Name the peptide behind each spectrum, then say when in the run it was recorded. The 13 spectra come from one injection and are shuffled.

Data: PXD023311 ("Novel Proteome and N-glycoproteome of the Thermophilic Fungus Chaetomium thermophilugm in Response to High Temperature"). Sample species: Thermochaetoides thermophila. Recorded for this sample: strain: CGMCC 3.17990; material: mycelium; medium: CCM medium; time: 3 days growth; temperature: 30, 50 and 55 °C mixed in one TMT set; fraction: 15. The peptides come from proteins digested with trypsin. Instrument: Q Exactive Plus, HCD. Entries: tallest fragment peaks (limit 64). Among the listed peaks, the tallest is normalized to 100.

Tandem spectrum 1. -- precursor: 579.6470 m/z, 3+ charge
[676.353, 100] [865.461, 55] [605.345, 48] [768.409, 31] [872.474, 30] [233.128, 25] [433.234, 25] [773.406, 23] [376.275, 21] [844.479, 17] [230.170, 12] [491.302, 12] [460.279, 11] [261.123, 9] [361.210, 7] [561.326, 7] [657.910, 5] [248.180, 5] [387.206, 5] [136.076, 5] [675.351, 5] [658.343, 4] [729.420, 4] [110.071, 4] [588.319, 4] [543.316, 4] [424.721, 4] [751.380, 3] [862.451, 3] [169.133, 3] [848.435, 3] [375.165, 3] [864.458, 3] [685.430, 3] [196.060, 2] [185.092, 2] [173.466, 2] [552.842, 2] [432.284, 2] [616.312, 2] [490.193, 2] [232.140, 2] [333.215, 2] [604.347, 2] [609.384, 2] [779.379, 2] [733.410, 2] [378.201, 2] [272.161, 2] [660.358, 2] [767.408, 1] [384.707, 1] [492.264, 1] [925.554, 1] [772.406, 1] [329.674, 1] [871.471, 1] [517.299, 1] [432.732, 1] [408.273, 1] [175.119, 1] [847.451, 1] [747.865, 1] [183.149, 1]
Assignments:
- y1, 376.275
- y2, 491.302
- y3, 605.345
- y4, 768.409
- y4++, 384.707
- y5, 865.461
- y5++, 433.234
- b1, 361.210
- b2, 460.279
- b3, 561.326
- b4, 676.353
- b5, 773.406
- b6, 872.474
- y3-NH3, 588.319
- y4-NH3, 751.380
- y5-H2O, 847.451
- y5-NH3, 848.435
- y5-NH3++, 424.721
- b3-H2O, 543.316
- b4-H2O, 658.343
- a1, 333.215
- a2, 432.284
- a6, 844.479
- internal PY-CO, 233.128
- internal PY, 261.123
- internal PYN, 375.165
- internal PYND, 490.193
- imm Y, 136.076
- intact tag, 230.170
Ranked matches:
1. [TMT6plex]-MVTDPVPYNDK[TMT6plex] - 0.99
RT (min): 20.4

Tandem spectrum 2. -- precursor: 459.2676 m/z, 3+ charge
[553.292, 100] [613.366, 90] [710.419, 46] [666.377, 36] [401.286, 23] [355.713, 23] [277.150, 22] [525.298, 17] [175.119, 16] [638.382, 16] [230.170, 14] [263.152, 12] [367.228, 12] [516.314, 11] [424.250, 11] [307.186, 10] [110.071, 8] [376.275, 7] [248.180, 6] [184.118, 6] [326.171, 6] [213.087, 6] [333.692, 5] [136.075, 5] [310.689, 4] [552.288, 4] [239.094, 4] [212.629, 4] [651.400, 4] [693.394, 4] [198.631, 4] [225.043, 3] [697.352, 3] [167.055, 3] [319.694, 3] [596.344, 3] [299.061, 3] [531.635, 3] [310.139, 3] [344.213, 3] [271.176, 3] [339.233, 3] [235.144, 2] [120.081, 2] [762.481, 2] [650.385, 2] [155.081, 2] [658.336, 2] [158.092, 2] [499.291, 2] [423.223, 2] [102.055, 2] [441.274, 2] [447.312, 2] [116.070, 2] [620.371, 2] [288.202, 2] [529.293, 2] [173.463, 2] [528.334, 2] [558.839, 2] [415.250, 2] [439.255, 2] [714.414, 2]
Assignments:
- y1, 175.119
- y2, 288.202
- y3, 401.286
- y4, 516.314
- y5, 613.366
- y5++, 307.186
- y6, 710.419
- y6++, 355.713
- b1, 367.228
- b1++, 184.118
- b2, 424.250
- b2++, 212.629
- b3, 553.292
- b3++, 277.150
- b4, 666.377
- b4++, 333.692
- y1-NH3, 158.092
- y2-NH3, 271.176
- y4-NH3, 499.291
- y5-NH3, 596.344
- y6-NH3, 693.394
- a1, 339.233
- a3, 525.298
- a4, 638.382
- internal PD, 213.087
- internal PPD, 310.139
- internal PDI, 326.171
- internal LPPD, 423.223
- internal PDIL, 439.255
- imm E, 102.055
- imm H, 110.071
- intact tag, 230.170
Ranked matches:
1. [TMT6plex]-HGELPPDILR - 0.99
RT (min): 17.4

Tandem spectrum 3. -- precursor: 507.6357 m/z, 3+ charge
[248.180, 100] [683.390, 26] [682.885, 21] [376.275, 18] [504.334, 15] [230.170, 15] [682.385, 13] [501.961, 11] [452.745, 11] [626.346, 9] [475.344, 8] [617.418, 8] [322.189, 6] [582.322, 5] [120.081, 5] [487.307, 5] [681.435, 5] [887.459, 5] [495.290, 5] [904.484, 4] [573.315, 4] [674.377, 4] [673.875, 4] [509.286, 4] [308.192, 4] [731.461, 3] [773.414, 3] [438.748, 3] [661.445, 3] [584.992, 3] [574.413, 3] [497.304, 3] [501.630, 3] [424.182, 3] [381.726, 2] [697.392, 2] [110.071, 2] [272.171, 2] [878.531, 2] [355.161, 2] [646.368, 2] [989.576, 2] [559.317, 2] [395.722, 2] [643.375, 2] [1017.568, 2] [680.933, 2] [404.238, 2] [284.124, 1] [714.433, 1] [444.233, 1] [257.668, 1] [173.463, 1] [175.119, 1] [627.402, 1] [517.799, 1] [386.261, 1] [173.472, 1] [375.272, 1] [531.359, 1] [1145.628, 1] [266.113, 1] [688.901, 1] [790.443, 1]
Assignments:
- y1, 376.275
- y2, 504.334
- y3, 617.418
- y4, 731.461
- y5, 878.531
- b2++, 257.668
- b3, 643.375
- b3++, 322.189
- b4, 790.443
- b4++, 395.722
- b5, 904.484
- b5++, 452.745
- b6, 1017.568
- b6++, 509.286
- b7, 1145.628
- b7++, 573.315
- y2-NH3, 487.307
- y4-NH3, 714.433
- y7-H2O++, 559.317
- b2-NH3, 497.304
- b3-NH3, 626.346
- b4-NH3, 773.414
- b5-NH3, 887.459
- b5-NH3++, 444.233
- a6, 989.576
- parent-H2O+++, 501.630
- parent-NH3+++, 501.961
- imm F, 120.081
- intact tag, 230.170
Ranked matches:
1. [TMT6plex]-RQEFNLQK[TMT6plex] - 0.99
RT (min): 14.9

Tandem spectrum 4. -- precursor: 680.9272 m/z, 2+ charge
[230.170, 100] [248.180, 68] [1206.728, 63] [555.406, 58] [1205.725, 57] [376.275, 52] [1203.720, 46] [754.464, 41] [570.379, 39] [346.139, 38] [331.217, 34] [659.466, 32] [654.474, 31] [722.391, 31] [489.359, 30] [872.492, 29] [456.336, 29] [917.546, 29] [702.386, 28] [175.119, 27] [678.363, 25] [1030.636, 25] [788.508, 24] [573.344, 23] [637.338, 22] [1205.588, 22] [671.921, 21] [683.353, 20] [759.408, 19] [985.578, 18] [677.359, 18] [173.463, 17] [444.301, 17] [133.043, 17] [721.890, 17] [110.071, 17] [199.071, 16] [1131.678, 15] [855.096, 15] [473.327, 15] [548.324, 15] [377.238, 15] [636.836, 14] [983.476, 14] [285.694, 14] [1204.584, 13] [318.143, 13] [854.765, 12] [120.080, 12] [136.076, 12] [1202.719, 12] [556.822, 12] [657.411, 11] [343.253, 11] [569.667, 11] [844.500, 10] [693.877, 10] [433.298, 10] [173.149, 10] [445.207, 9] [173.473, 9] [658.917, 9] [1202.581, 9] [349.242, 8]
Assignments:
- y1, 376.275
- y2, 489.359
- y4, 659.466
- y5, 788.508
- y6, 917.546
- y7, 1030.636
- b1, 331.217
- b2, 444.301
- b3, 573.344
- b4, 702.386
- b5, 759.408
- b6, 872.492
- b7, 985.578
- a6, 844.500
- parent-H2O++, 671.921
- intact tag, 230.170
Ranked matches:
1. [TMT6plex]-TIEEGILK[TMT6plex] - 0.99
RT (min): 22.3

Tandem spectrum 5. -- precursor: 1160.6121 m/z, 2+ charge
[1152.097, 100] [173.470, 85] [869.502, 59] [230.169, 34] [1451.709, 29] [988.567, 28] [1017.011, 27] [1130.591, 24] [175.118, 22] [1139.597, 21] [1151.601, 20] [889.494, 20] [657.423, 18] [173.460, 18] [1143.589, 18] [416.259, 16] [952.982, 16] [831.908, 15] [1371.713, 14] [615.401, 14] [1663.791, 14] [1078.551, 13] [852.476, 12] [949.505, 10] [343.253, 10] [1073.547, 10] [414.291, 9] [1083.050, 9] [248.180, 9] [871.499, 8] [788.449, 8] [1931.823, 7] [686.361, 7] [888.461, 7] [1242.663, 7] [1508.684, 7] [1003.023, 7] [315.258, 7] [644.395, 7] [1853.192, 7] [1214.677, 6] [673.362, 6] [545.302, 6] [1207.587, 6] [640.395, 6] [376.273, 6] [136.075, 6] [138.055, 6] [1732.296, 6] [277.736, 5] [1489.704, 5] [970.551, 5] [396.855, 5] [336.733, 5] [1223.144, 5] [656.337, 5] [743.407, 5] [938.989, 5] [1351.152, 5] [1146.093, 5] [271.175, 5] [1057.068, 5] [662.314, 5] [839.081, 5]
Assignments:
- y1, 175.118
- y3, 416.259
- y4, 545.302
- y5, 673.362
- y7, 949.505
- y8, 1078.551
- y9, 1207.587
- y11, 1451.709
- y13, 1663.791
- b1, 343.253
- b2, 414.291
- b4, 657.423
- b6, 869.502
- b9, 1242.663
- b10, 1371.713
- b10++, 686.361
- b13++, 888.461
- b14++, 952.982
- b15++, 1017.011
- b16++, 1073.547
- y2-NH3, 271.175
- y5-NH3, 656.337
- b4-NH3, 640.395
- b6-NH3, 852.476
- a1, 315.258
- a9, 1214.677
- parent-H2O++, 1151.601
- parent-NH3++, 1152.097
- imm Y, 136.075
- intact tag, 230.169
Ranked matches:
1. [TMT6plex]-LASRPDIMEELYQEQIR - 0.99
RT (min): 27.7

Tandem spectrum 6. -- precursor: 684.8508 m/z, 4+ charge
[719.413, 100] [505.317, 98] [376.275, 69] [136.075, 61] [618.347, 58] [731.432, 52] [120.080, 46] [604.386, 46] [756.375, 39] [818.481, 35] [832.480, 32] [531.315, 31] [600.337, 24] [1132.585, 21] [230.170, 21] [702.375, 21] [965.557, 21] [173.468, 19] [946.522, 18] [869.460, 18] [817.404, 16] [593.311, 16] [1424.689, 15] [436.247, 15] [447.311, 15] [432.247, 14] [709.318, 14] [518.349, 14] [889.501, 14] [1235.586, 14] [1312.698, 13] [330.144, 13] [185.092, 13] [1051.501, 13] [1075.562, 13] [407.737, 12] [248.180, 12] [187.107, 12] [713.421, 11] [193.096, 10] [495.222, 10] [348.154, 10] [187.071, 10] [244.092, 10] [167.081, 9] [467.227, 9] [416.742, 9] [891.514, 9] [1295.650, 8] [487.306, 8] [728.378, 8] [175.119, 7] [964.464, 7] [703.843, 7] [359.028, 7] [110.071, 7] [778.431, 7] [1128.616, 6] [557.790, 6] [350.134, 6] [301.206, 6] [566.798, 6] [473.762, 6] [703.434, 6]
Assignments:
- y1, 376.275
- y2, 505.317
- y3, 604.386
- y4, 719.413
- y5, 818.481
- y6, 965.557
- y7, 1128.616
- y9, 1312.698
- b1, 301.206
- b2, 432.247
- b3, 531.315
- b4, 618.347
- b5, 731.432
- b6, 832.480
- b7, 889.501
- b8, 946.522
- b9, 1075.562
- b10, 1132.585
- b11, 1295.650
- b12, 1424.689
- y2-H2O, 487.306
- y17-NH3++, 1051.501
- b4-H2O, 600.337
- b5-H2O, 713.421
- a5, 703.434
- internal PS-H2O, 167.081
- internal PS, 185.092
- internal GE, 187.071
- internal VS, 187.107
- internal GGE, 244.092
- internal PSY-H2O, 330.144
- internal PSY, 348.154
- internal EGY, 350.134
- internal PSYF, 495.222
- internal PSYFVD, 709.318
- imm F, 120.080
- imm Y, 136.075
- intact tag, 230.170
Ranked matches:
1. [TMT6plex]-AMVSLTGGEGYEPSYFVDVEK[TMT6plex] - 0.99
RT (min): 31.8

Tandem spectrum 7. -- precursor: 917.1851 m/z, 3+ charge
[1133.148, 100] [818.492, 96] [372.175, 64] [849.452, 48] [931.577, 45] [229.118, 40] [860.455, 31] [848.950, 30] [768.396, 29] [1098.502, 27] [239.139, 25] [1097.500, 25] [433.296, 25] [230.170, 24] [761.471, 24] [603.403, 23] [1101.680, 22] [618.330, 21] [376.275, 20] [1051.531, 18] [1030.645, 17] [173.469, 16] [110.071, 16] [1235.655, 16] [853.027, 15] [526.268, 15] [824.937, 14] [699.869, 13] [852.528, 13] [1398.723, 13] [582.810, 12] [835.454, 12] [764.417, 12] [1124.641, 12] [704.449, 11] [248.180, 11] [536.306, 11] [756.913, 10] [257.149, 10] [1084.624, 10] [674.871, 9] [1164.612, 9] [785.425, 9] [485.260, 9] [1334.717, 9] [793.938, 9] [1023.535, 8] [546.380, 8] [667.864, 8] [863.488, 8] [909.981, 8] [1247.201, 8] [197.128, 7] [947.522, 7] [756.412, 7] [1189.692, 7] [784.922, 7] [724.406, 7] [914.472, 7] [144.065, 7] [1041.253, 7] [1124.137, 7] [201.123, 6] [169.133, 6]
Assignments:
- y1, 376.275
- y2, 433.296
- y3, 546.380
- y4, 603.403
- y5, 704.449
- y6, 761.471
- y7, 818.492
- y8, 931.577
- y9, 1030.645
- y10, 1101.680
- y15++, 852.528
- y19++, 1084.624
- y20++, 1133.148
- y21++, 1189.692
- y22++, 1247.201
- b1, 144.065
- b2, 257.149
- b3, 372.175
- b4, 485.260
- b12, 1398.723
- b12++, 699.869
- b13++, 768.396
- b14++, 824.937
- b15++, 860.455
- b16++, 909.981
- y20-H2O++, 1124.137
- y20-NH3++, 1124.641
- b2-H2O, 239.139
- internal PV-CO, 169.133
- internal PV, 197.128
- internal LD-CO, 201.123
- internal LD, 229.118
- imm H, 110.071
- intact tag, 230.170
- y15++ iso1, 853.027
Ranked matches:
1. [Acetyl]-TLDLPTTFDRPVHIAVIGGTGLGK[TMT6plex] - 0.99
RT (min): 31.0

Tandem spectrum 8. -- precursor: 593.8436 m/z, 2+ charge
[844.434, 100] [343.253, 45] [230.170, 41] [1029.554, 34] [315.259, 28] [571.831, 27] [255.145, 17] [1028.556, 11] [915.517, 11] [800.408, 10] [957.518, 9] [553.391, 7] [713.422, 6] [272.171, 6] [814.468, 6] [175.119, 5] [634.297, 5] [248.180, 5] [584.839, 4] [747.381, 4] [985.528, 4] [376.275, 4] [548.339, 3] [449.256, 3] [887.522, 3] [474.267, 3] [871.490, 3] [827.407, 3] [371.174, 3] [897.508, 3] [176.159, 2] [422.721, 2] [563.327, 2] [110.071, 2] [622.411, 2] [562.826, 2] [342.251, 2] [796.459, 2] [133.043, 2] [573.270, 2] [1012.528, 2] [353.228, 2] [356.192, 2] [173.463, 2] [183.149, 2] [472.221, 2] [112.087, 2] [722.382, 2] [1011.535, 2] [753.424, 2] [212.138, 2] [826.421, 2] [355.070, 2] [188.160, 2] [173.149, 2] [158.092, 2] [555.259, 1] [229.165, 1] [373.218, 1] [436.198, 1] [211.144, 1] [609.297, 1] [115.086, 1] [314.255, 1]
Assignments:
- y1, 175.119
- y2, 272.171
- y3, 373.218
- y4, 474.267
- y5, 634.297
- y6, 747.381
- y7, 844.434
- y7++, 422.721
- b1, 343.253
- b3, 553.391
- b4, 713.422
- b5, 814.468
- b6, 915.517
- y1-NH3, 158.092
- y2-NH3, 255.145
- y3-NH3, 356.192
- y7-H2O, 826.421
- y7-NH3, 827.407
- b5-H2O, 796.459
- b6-H2O, 897.508
- a1, 315.259
- a6, 887.522
- parent-H2O++, 584.839
- internal PL-CO, 183.149
- internal PL, 211.144
- internal PLC[Carbamidomethyl], 371.174
- internal PLC[Carbamidomethyl]T, 472.221
- internal PLC[Carbamidomethyl]TT, 573.270
- imm R-NH3, 112.087
- imm C(cam), 133.043
- intact tag, 230.170
Ranked matches:
1. [TMT6plex]-LPLC[Carbamidomethyl]TTPR - 0.99
RT (min): 18.8

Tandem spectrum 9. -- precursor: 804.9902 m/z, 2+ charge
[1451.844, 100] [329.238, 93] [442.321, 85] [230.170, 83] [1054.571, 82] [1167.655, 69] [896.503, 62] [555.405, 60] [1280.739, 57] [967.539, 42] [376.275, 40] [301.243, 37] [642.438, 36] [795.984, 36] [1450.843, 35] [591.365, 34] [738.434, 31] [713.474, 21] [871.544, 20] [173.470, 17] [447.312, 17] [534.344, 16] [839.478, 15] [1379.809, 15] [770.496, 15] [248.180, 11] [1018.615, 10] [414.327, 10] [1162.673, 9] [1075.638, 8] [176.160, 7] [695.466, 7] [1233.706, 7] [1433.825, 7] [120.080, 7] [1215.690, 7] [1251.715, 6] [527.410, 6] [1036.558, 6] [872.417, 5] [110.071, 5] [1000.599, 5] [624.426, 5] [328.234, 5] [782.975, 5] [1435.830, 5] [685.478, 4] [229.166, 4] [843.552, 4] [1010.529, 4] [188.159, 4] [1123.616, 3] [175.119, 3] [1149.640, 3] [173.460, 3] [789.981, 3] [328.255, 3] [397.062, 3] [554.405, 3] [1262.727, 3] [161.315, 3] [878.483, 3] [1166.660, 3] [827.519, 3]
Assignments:
- y1, 376.275
- y2, 447.312
- y3, 534.344
- y4, 591.365
- y5, 738.434
- y6, 839.478
- y7, 896.503
- y8, 967.539
- y9, 1054.571
- y10, 1167.655
- y11, 1280.739
- b1, 329.238
- b2, 442.321
- b3, 555.405
- b4, 642.438
- b5, 713.474
- b6, 770.496
- b7, 871.544
- b8, 1018.615
- b9, 1075.638
- b10, 1162.673
- b11, 1233.706
- y7-H2O, 878.483
- y9-H2O, 1036.558
- y10-H2O, 1149.640
- y11-H2O, 1262.727
- b4-H2O, 624.426
- b5-H2O, 695.466
- b8-H2O, 1000.599
- b11-H2O, 1215.690
- a1, 301.243
- a2, 414.327
- a3, 527.410
- a5, 685.478
- a7, 843.552
- parent-H2O++, 795.984
- imm F, 120.080
- intact tag, 230.170
Ranked matches:
1. [TMT6plex]-VILSAGTFGSAK[TMT6plex] - 0.99
RT (min): 25.6

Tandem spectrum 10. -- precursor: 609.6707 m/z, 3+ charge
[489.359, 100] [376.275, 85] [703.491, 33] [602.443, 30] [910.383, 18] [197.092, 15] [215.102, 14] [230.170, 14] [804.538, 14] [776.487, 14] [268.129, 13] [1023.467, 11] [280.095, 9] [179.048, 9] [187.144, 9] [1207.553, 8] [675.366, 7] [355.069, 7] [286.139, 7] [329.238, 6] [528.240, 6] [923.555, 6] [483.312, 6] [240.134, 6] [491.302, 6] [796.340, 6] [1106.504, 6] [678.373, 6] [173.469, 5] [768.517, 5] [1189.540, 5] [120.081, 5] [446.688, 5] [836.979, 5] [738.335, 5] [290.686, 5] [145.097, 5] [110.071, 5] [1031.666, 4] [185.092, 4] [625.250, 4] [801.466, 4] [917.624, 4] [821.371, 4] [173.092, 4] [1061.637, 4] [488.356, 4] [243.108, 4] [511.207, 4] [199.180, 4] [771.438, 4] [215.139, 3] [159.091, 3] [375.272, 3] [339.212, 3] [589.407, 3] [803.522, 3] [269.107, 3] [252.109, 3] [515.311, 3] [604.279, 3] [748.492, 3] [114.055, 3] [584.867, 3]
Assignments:
- y1, 376.275
- y2, 489.359
- y3, 602.443
- y4, 703.491
- y5, 804.538
- y6, 917.624
- y7, 1031.666
- y8++, 584.867
- y11++, 771.438
- b1, 114.055
- b2, 215.102
- b3, 286.139
- b5, 528.240
- b7, 796.340
- b8, 910.383
- b9, 1023.467
- b2-H2O, 197.092
- b3-H2O, 268.129
- b8-H2O++, 446.688
- b10-H2O, 1106.504
- b11-H2O, 1207.553
- b11-H2O++, 604.279
- internal TA-CO, 145.097
- internal TA, 173.092
- internal LT-CO, 187.144
- internal LT, 215.139
- internal NQ, 243.108
- internal HN, 252.109
- internal MH, 269.107
- internal NQMH, 511.207
- imm H, 110.071
- intact tag, 230.170
Ranked matches:
1. [Acetyl]-ATANQMHNLTTLIK[TMT6plex] - 0.99
RT (min): 27.0

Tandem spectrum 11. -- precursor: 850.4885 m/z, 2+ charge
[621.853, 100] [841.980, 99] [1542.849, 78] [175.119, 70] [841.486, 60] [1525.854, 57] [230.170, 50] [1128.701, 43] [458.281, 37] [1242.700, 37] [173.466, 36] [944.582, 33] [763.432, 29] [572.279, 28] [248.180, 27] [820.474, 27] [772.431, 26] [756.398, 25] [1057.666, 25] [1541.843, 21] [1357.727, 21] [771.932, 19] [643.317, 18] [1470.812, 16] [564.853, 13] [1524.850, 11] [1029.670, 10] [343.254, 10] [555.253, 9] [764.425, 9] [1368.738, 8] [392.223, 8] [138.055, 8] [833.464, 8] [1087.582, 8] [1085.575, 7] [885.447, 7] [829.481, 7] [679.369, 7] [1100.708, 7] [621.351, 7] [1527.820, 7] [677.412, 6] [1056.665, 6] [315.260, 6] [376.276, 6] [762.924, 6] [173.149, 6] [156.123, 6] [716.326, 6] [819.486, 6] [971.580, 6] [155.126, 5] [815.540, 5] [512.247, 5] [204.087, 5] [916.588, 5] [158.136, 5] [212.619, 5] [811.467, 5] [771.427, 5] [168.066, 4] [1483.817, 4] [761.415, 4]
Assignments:
- y1, 175.119
- y5, 572.279
- y6, 643.317
- y7, 756.398
- y8, 885.447
- y9, 1242.700
- y9++, 621.853
- y10, 1357.727
- y10++, 679.369
- b1, 343.254
- b2, 458.281
- b3, 815.540
- b4, 944.582
- b5, 1057.666
- b6, 1128.701
- b6++, 564.853
- b8++, 677.412
- b10, 1525.854
- b10++, 763.432
- y5-NH3, 555.253
- a1, 315.260
- a4, 916.588
- a5, 1029.670
- a6, 1100.708
- parent-H2O++, 841.486
- parent-NH3++, 841.980
- intact tag, 230.170
Ranked matches:
1. [TMT6plex]-LDK[TMT6plex]EIAPQGDR - 0.99
RT (min): 14.8

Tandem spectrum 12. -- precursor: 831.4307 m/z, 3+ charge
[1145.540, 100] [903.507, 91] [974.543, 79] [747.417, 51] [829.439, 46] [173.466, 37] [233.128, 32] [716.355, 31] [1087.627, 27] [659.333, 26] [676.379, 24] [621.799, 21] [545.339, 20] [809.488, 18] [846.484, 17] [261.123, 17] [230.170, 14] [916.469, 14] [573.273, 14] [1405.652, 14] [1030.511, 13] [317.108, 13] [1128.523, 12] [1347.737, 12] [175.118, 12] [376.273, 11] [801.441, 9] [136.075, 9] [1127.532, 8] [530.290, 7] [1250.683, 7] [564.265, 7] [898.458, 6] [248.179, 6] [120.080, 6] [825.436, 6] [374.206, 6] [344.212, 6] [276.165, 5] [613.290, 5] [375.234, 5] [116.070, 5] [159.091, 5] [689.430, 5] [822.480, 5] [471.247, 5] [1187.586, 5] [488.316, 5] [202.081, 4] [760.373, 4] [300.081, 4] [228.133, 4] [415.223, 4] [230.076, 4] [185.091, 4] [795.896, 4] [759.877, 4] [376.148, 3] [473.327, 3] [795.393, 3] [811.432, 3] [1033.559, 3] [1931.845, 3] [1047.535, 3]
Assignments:
- y1, 175.118
- y2, 276.165
- y3, 375.234
- y4, 488.316
- y5, 545.339
- y6, 676.379
- y7, 747.417
- y8, 846.484
- y9, 903.507
- y10, 974.543
- y11, 1087.627
- y12, 1250.683
- y13, 1347.737
- b1, 344.212
- b2, 530.290
- b3, 659.333
- b4, 716.355
- b5, 829.439
- b6, 916.469
- b7, 1030.511
- b8, 1145.540
- b10, 1405.652
- b5-H2O, 811.432
- b6-H2O, 898.458
- b8-H2O, 1127.532
- a5, 801.441
- internal SN, 202.081
- internal AGV, 228.133
- internal ND, 230.076
- internal PY-CO, 233.128
- internal PY, 261.123
- internal SND, 317.108
- internal PYL, 374.206
- internal DPY, 376.148
- imm Y, 136.075
- imm W, 159.091
- intact tag, 230.170
Ranked matches:
1. [TMT6plex]-NWEGLSNDPYLAGVAMGLVTR - 0.99
RT (min): 34.3

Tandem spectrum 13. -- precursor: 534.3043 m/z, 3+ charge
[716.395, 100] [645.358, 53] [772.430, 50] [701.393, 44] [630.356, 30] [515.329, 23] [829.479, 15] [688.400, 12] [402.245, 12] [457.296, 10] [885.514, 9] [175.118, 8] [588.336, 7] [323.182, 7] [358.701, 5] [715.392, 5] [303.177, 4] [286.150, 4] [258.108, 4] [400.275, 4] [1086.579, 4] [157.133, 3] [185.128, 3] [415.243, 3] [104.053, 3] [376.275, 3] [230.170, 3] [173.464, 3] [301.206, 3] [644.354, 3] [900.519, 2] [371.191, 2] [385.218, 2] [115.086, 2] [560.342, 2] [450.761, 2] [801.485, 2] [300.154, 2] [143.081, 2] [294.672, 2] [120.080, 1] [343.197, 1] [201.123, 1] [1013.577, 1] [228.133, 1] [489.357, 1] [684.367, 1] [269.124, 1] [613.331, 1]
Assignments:
- y1, 175.118
- y2, 303.177
- y3, 402.245
- y4, 515.329
- y5, 630.356
- y6, 701.393
- y7, 772.430
- y8, 885.514
- y10, 1013.577
- b1, 301.206
- b2, 400.275
- b3, 457.296
- b4, 588.336
- b5, 645.358
- b6, 716.395
- b7, 829.479
- b8, 900.519
- b10, 1086.579
- y2-NH3, 286.150
- y3-NH3, 385.218
- y5-NH3, 613.331
- y6-NH3, 684.367
- a4, 560.342
- a6, 688.400
- a7, 801.485
- internal AA-CO, 115.086
- internal AA, 143.081
- internal AL-CO, 157.133
- internal AL, 185.128
- internal VQ, 228.133
- internal AAD, 258.108
- internal ADI, 300.154
- internal LAAD, 371.191
- imm M, 104.053
- intact tag, 230.170
Ranked matches:
1. [TMT6plex]-AVGMGALAADIVQR - 0.99
RT (min): 28.1